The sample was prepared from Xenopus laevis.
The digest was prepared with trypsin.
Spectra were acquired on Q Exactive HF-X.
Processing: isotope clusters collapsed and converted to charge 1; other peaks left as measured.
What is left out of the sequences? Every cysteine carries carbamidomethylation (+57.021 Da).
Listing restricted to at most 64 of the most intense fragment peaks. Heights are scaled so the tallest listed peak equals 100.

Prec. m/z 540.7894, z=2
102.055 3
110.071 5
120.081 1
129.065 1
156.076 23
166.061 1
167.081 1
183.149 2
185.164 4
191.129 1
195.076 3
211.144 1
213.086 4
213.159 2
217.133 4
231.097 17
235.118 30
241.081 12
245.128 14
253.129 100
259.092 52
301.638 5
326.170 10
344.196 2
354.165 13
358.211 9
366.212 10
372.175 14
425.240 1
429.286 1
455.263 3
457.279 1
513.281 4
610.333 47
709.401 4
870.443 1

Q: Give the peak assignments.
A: a_1 (102.06), immonium H (110.07), immonium F (120.08), y_1 (156.08), internal LP-CO (183.15), internal IV-CO (185.16), internal LP (211.14), internal IV (213.16), internal PF-CO (217.13), a_2 (231.10), y_2-H2O (235.12), b_2-H2O (241.08), internal PF (245.13), y_2 (253.13), b_2 (259.09), internal VPF (344.20), b_3-H2O (354.17), internal PFL (358.21), y_3 (366.21), b_3 (372.18), internal PFLP (455.26), internal IVPF (457.28), y_4 (513.28), y_5 (610.33), y_6 (709.40)

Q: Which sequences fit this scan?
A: EEIVPFLPH
Probability correct: 0.99
Also possible: n/a